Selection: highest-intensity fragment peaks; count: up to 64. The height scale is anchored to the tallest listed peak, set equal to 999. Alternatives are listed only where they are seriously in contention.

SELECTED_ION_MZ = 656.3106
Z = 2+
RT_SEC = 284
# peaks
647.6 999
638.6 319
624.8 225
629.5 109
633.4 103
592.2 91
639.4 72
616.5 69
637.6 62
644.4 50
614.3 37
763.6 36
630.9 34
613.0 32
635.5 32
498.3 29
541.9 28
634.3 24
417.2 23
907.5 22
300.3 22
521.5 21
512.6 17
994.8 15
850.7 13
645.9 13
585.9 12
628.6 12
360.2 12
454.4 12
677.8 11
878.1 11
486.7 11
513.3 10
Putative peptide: ETSSGSTGTSGGKR
Estimated probability: 0.99
Modified residues: none | Formula: C49H86N18O24 | Precursor mass error: +0.3 ppm
Explained peaks:
- b3-H2O, 300.3
- a6, 521.5
- y13 2+, 592.2
- b7-NH3, 633.4
- b7-NH3 isotope, 634.3
- y7-H2O, 644.4
- prec-H2O 2+, 647.6
- y8, 763.6
- y10, 907.5

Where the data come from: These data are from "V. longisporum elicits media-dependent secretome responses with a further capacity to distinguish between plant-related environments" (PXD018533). The sample is from Verticillium longisporum. Sample conditions: strain: Vl43; material: culture supernatant (exoproteome); medium: simulated xylem medium; time: 4 days in test medium after 4 days pre-culture. The protein sample was treated with trypsin for digestion. Spectra from LTQ Orbitrap Velos, fragmentation method CID. Low-resolution MS/MS; allow 0.5 m/z on fragment masses.